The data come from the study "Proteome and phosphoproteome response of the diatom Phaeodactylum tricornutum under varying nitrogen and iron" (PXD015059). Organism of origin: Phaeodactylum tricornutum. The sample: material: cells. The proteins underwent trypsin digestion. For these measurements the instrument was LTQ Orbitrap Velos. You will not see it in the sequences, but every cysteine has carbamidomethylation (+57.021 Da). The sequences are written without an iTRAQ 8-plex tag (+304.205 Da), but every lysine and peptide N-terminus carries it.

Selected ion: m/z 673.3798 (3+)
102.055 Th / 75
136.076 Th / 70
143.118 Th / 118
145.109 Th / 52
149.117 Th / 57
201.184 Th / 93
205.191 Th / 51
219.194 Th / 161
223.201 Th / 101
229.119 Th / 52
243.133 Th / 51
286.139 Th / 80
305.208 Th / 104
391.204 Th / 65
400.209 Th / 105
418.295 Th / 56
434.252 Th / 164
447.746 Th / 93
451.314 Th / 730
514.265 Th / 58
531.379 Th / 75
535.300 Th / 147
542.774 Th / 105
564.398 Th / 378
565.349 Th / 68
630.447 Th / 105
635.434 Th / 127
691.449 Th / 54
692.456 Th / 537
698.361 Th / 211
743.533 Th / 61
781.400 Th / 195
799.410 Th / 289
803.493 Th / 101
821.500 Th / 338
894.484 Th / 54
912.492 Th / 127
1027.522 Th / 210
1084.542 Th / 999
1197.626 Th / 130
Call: Q[Deamidated]TYTLDGIEGALK
Match probability: 99%
Precursor error: -0.9 ppm | Backbone bonds with an ion: 12 of 12 | Residues the ladder does not order: none
Peak assignments: Imm-E at 102.055, Imm-Y at 136.076, int. LD at 229.119, int. IE at 243.133, int. LDG at 286.139, whole tag at 305.208, b1 at 434.252, y1 at 451.314, b2 at 535.300, y2 at 564.398, y3 at 635.434, y4 at 692.456, b3 at 698.361, b4-H2O at 781.400, b4 at 799.410, y5-H2O at 803.493, y5 at 821.500, b5-H2O at 894.484, b5 at 912.492, b6 at 1027.522, b7 at 1084.542, b8 at 1197.626